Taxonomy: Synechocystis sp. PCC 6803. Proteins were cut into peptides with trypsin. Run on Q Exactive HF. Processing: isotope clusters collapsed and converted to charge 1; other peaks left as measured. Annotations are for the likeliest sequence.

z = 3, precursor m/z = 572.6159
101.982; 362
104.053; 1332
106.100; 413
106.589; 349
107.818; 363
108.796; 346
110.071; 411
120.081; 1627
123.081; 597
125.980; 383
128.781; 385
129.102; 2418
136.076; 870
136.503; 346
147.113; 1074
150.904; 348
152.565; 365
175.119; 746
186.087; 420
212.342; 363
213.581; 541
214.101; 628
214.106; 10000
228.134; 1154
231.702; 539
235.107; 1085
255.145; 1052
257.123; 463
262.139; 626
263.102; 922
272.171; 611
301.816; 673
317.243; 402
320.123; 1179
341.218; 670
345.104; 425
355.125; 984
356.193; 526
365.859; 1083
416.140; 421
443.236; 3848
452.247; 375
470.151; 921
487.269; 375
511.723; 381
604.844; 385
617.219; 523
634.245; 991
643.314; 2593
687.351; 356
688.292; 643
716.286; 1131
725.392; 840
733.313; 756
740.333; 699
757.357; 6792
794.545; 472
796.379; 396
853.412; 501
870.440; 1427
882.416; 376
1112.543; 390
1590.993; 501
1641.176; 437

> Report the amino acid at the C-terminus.
That is arginine (R).

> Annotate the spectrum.
120.081 [imm. F] | 175.119 [y1+] | 235.107 [a2+] | 255.145 [y2-NH3+] | 257.123 [internal NAA] | 263.102 [b2+] | 272.171 [y2+] | 341.218 [internal IIN] | 345.104 [internal DDN] | 356.193 [internal NAAV] | 416.140 [internal DDNA] | 443.236 [y4+] | 617.219 [b6-NH3+] | 634.245 [b6+] | 643.314 [y6+] | 716.286 [b7-NH3+] | 733.313 [b7+] | 740.333 [y7-NH3+] | 757.357 [y7+] | 853.412 [y8-NH3+] | 870.440 [y8+]

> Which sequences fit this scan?
FDDNAAVIINAEGNPR [confident]